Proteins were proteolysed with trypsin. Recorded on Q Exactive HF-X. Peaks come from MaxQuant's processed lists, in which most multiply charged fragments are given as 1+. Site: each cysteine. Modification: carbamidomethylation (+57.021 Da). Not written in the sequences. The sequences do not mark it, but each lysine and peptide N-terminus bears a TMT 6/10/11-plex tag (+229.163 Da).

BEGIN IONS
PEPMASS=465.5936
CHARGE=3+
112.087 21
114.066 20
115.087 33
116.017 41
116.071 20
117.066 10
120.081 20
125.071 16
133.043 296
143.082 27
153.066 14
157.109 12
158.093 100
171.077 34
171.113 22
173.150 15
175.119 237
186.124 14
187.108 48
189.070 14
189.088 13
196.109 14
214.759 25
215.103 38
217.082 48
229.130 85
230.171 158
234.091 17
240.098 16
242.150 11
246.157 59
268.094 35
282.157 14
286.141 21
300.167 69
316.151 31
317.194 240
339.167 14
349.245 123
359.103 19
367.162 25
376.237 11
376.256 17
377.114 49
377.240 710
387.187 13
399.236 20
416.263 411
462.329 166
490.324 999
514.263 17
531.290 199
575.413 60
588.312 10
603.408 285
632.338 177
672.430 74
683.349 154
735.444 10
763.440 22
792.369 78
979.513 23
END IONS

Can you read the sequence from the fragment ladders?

The neutral mass is 1393.759 Da for the 3+ precursor at m/z 465.5936.

Here is the y series, read from the C-terminus and starting from water plus a proton (19.018):
y1 175.119: +156.101 = R
y2 246.157: +71.038 = A
y3 317.194: +71.037 = A
y4 416.263: +99.069 = V
y5 531.290: +115.027 = D
y6 632.338: +101.048 = T
y7 792.369: +160.031 = C(+57.02)
Final y -> MH+: 602.40 = an unresolved gap

b series read N-terminus first; origin at a proton (1.007):
b1 377.240: +376.233 = F with the terminal +229.16
b2 490.324: +113.084 = L/I
b3 603.408: +113.084 = L/I
b4 763.440: +160.032 = C(+57.02)
b6 979.513: +216.073 = a mass that would fit D + T, or E + S

The peptide FLICTDVAAR is the match, with a theoretical mass of 1393.759 Da. The ladders do not distinguish L from I.

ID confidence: firm, 99%
Annotation:
y_1	175.12
y_2	246.16
y_3	317.19
y_4	416.26
y_5	531.29
y_6	632.34
y_7	792.37
b_1	377.24
b_2	490.32
b_3	603.41
b_4	763.44
b_6	979.51
y_1-H2O	157.11
y_1-NH3	158.09
y_2-NH3	229.13
y_3-NH3	300.17
y_4-NH3	399.24
y_5-NH3	514.26
a_1	349.25
a_2	462.33
a_3	575.41
a_4	735.44
int AA-CO	115.09
int AA	143.08
int VA	171.11
int DV-CO	187.11
int TD-CO	189.09
int DV	215.10
int TD	217.08
int VAA	242.15
int DVA	286.14
int TDV	316.15
int CTD-H2O	359.10
int CTD	377.11
int TDVA	387.19
immonium R-NH3	112.09
immonium F	120.08
immonium C(cam)	133.04
whole tag	230.17